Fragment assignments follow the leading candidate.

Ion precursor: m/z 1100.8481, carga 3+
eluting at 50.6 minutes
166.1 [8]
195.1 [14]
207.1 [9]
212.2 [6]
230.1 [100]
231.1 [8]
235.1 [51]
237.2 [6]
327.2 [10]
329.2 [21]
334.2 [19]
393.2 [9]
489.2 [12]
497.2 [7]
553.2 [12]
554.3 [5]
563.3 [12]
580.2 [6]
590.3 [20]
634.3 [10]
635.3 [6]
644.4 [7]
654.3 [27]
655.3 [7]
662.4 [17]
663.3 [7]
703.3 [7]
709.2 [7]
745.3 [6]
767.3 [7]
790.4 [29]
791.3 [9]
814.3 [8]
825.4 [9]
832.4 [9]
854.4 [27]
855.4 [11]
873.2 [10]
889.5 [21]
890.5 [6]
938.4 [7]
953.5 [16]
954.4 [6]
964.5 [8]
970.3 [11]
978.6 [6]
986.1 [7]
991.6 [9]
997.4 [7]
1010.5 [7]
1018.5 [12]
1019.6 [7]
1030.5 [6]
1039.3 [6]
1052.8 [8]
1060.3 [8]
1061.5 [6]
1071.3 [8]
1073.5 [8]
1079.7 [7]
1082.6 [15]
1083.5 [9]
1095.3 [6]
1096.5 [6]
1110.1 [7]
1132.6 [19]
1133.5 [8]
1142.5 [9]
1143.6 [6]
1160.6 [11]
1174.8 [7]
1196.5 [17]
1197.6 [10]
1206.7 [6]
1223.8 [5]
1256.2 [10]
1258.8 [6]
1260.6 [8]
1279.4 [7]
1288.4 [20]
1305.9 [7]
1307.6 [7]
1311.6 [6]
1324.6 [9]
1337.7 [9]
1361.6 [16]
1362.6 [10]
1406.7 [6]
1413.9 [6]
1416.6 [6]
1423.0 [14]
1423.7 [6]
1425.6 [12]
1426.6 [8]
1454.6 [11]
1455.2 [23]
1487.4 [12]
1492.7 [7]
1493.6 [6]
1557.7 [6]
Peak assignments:
- y3 +M[Oxidation]VK, 393.2
- y4 +C[Carbamidomethyl], 553.2
- y5 +T, 654.3
- y6 +I, 767.3
- y7 +S, 854.4
- y8 +V, 953.5
- y9 +E, 1082.6
- y10 +N, 1196.5
- y11 +Q, 1324.6
- y12 +T, 1425.6
- y18^2, 1071.3
- y25^3, 991.6
- b2 +TQ, 230.1
- b3 +V, 329.2
- b5 +PH, 563.3
- b6 +V, 662.4
- b7 +Y, 825.4
- b9 +TM[Oxidation], 1073.5
- b10 +S, 1160.6
- b15^2, 873.2
- b16^2 +M, 938.4
- b19^2 +TQN, 1110.1
- b25^2, 1454.6
- b25^3, 970.3
- y11-NH3, 1307.6
- b2-H2O, 212.2
- b6-H2O, 644.4
- b10-H2O, 1142.5
- a6, 634.3
- a10, 1132.6
- y4 iso1, 554.3
- y5 iso1, 655.3
- b6 iso1, 663.3
- y7 iso1, 855.4
- y8 iso1, 954.4
- y9 iso1, 1083.5
- y10 iso1, 1197.6
- y12 iso1, 1426.6
Interpretation: TQVPHVYTM[Oxidation]SPTKEEMTQNEVSITC[Carbamidomethyl]M[Oxidation]VK - secure
PTMs: oxidation on M9, carbamidomethylation on C25 and oxidation on M26
Precursor mass error: +1.3 ppm
Backbone bonds with an ion: 18 of 27
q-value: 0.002
Neutral mass: 3299.522 Da

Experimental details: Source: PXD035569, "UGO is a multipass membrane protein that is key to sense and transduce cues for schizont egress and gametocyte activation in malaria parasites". The sample was sourced from Plasmodium berghei ANKA. Co-immunoprecipitation from purified gametocytes, on-bead trypsin digestion; nanoLC (Easy nLC1200) ESI-MS/MS on Orbitrap Fusion Lumos, data-dependent acquisition, MS1 at 120000 resolution, 3 s cycle. Experimental condition: strain: ANKA; material: purified gametocytes; extract: co-immunoprecipitation, on-bead trypsin digest. Digested with trypsin. Data were collected on Orbitrap Fusion Lumos. The fragment scans are low resolution (about ±0.5 m/z).